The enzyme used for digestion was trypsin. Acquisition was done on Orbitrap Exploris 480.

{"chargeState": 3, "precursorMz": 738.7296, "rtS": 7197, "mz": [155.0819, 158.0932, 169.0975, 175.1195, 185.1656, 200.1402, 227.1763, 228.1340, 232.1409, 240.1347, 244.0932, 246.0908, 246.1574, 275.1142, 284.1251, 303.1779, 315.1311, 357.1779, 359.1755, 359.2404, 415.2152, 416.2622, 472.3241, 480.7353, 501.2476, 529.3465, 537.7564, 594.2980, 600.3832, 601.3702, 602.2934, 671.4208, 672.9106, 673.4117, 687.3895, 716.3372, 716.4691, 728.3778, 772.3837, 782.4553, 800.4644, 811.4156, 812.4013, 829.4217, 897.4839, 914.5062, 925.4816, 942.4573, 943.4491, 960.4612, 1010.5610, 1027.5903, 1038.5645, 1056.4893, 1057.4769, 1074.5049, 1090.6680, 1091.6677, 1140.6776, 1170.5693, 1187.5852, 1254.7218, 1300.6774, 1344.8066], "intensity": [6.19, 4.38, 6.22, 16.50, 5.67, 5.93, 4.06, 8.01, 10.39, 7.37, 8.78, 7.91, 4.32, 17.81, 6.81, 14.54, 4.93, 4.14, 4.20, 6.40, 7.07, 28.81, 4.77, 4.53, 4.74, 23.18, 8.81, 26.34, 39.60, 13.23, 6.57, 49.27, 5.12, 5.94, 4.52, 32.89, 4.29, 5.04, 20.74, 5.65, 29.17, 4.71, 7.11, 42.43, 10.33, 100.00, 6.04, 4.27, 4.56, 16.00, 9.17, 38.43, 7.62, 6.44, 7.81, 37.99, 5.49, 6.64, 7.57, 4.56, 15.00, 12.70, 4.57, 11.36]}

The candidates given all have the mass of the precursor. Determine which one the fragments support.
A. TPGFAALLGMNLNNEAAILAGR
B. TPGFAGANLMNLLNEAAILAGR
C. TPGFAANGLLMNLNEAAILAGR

B, that is, TPGFAGANLMNLLNEAAILAGR. Number of matched b and y ions: 10 for A, 19 for B and 14 for C.

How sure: high
Matched peaks:
155.0819: int(PG)
158.0932: y1-NH3
175.1195: y1
227.1763: int(LL)
228.1340: a3
232.1409: y2
244.0932: int(NE)
246.0908: int(MN)
303.1779: y3
315.1311: int(NEA)
357.1779: int(LNE)
359.1755: int(NLM)
416.2622: y4
501.2476: int(PGFAGA)
529.3465: y5
600.3832: y6
602.2934: b7
671.4208: y7
716.3372: b8
782.4553: y8-H2O
800.4644: y8
811.4156: b9-H2O
812.4013: b9-NH3
829.4217: b9
897.4839: y9-NH3
914.5062: y9
942.4573: b10-H2O
960.4612: b10
1010.5610: y10-NH3
1027.5903: y10
1056.4893: b11-H2O
1057.4769: b11-NH3
1074.5049: b11
1140.6776: y11
1170.5693: b12-NH3
1187.5852: b12
1254.7218: y12
1300.6774: b13